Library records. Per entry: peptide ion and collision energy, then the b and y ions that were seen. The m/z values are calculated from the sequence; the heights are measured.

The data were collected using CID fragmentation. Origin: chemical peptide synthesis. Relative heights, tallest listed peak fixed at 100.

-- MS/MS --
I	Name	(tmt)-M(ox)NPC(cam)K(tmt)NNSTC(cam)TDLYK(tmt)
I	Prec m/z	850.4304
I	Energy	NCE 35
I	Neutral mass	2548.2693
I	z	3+
376.276   25 = y1, 377.206   16 = b1, 491.249   12 = b2, 539.339   32 = y2,
553.299   7 = b5(2+), 565.292   4 = y7(2+), 608.808   4 = y8(2+), 610.320   9 = b6(2+),
652.423   93 = y3, 665.829   7 = y9(2+), 667.341   20 = b7(2+), 710.857   11 = b8(2+),
722.851   5 = y10(2+), 748.332   4 = b4, 761.381   23 = b9(2+), 767.450   20 = y4,
841.397   41 = b10(2+), 868.498   14 = y5, 891.921   12 = b11(2+), 901.480   11 = y11(2+),
949.434   100 = b12(2+), 981.495   5 = y12(2+), 1005.976   11 = b13(2+), 1028.528   18 = y6,
1030.021   36 = y13(2+), 1087.043   18 = y14(2+), 1087.508   52 = b14(2+), 1105.590   4 = b5,
1129.576   23 = y7, 1216.608   14 = y8, 1219.633   4 = b6, 1330.651   7 = y9,
1444.694   4 = y10, 1521.755   2 = b9

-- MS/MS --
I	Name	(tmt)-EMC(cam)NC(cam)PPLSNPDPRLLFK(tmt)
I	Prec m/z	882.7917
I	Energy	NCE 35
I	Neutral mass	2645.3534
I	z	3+
359.213   2 = b1, 376.276   6 = y1, 490.253   2 = b2, 501.837   100 = y6(2+),
523.344   6 = y2, 607.877   1 = y8(2+), 636.428   5 = y3, 650.284   1 = b3,
664.898   2 = y9(2+), 708.414   2 = y10(2+), 749.512   7 = y4, 764.327   2 = b4,
813.482   1 = y12(2+), 862.009   12 = y13(2+), 924.357   6 = b5, 942.024   2 = y14(2+),
949.431   2 = b14(2+), 999.046   2 = y15(2+), 1002.666   7 = y6, 1062.516   1 = b16(2+),
1079.061   2 = y16(2+), 1136.050   1 = b17(2+), 1144.581   6 = y17(2+), 1231.547   2 = b8,
1318.579   1 = b9, 1432.622   3 = b10, 1644.702   26 = b12

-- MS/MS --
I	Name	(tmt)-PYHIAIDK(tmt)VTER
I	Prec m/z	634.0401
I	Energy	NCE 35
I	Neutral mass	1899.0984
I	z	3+
304.162   2 = y2, 314.176   15 = b3(2+), 370.718   8 = b4(2+), 405.209   3 = y3,
406.237   16 = b5(2+), 431.271   100 = y5(2+), 462.779   3 = b6(2+), 488.785   8 = y6(2+),
490.286   21 = b2, 504.278   8 = y4, 520.292   5 = b7(2+), 545.327   8 = y7(2+),
580.845   27 = y8(2+), 627.345   18 = b3, 698.921   16 = b8(2+), 705.917   18 = y10(2+),
740.429   13 = b4, 748.456   16 = b9(2+), 787.449   15 = y11(2+), 798.979   13 = b10(2+),
811.466   10 = b5, 861.536   18 = y5, 863.501   97 = b11(2+), 924.550   5 = b6,
976.562   6 = y6, 1039.577   42 = b7, 1089.646   3 = y7, 1160.684   10 = y8,
1273.768   2 = y9

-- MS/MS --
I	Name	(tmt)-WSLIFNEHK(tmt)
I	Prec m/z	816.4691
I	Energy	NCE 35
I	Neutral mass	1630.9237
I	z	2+
376.276   54 = y1, 416.250   25 = b1, 452.248   2 = y5(2+), 503.282   37 = b2,
508.790   2 = y6(2+), 513.335   66 = y2, 565.332   2 = y7(2+), 608.848   6 = y8(2+),
616.366   71 = b3, 628.835   4 = b8(2+), 642.377   18 = y3, 729.450   94 = b4,
756.420   45 = y4, 876.518   29 = b5, 903.489   100 = y5, 990.561   24 = b6,
1016.573   57 = y6, 1119.604   67 = b7, 1129.657   27 = y7, 1216.689   58 = y8,
1256.662   30 = b8

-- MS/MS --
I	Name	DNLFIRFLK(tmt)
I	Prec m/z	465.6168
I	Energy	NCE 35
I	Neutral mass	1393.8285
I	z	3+
230.077   18 = b2, 318.718   1 = y3(2+), 343.161   16 = b3, 376.276   30 = y1,
380.211   5 = b6(2+), 396.768   21 = y4(2+), 453.310   74 = y5(2+), 489.360   5 = y2,
490.230   9 = b4, 510.287   22 = b8(2+), 526.845   100 = y6(2+), 583.387   42 = y7(2+),
603.314   3 = b5, 636.428   5 = y3

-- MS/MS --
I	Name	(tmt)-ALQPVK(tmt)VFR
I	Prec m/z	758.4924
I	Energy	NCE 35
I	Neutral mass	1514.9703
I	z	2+
301.207   31 = b1, 322.187   1 = y2, 414.291   50 = b2, 421.256   4 = y3,
487.821   10 = y6(2+), 542.350   84 = b3, 548.368   11 = b6(2+), 551.850   5 = y7(2+),
597.902   17 = b7(2+), 608.392   9 = y8(2+), 639.403   4 = b4, 671.437   16 = b8(2+),
738.471   12 = b5, 778.514   6 = y4, 877.582   5 = y5, 974.635   100 = y6,
1095.729   6 = b6, 1102.693   36 = y7, 1194.797   6 = b7, 1215.777   29 = y8,
1341.866   23 = b8